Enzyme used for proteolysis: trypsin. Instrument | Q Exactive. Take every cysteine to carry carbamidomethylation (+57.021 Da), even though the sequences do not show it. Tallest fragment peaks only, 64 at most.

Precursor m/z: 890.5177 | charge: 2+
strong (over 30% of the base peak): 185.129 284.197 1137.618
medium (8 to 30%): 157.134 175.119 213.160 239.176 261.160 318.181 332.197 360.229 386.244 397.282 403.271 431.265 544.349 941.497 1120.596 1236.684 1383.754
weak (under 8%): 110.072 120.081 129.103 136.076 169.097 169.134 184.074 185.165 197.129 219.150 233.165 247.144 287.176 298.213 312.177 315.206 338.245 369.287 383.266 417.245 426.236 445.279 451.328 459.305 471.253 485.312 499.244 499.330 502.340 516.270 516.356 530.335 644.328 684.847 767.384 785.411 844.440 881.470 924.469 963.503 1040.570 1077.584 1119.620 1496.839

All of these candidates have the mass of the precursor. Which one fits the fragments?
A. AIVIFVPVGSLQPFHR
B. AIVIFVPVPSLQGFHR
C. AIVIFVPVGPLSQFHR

It is B, AIVIFVPVPSLQGFHR. Matching b and y ions: 13 for A, 16 for B and 13 for C.

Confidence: confident, 99%
Fragment annotation: 1137.618: y10, 284.197: b3, 185.129: b2, 941.497: y8, 397.282: b4, 360.229: internal VIF, 213.160: internal IV, 1236.684: y11, 157.134: a2, 261.160: internal IF, 1383.754: y12, 1120.596: y10-NH3, 544.349: b5, 175.119: y1, 471.253: y8^2+, 185.165: internal IV-CO, 369.287: a4, 120.081: imm(F), 169.134: internal VP-CO, 233.165: internal IF-CO, 247.144: internal FV, 924.469: y8-NH3, 516.356: a5, 197.129: internal VP, 219.150: internal FV-CO, 516.270: y4, 110.072: imm(H), 1040.570: y9, 312.177: y2, 426.236: internal PSLQ, 644.328: y5, 844.440: y7, 1496.839: y13, 499.244: y4-NH3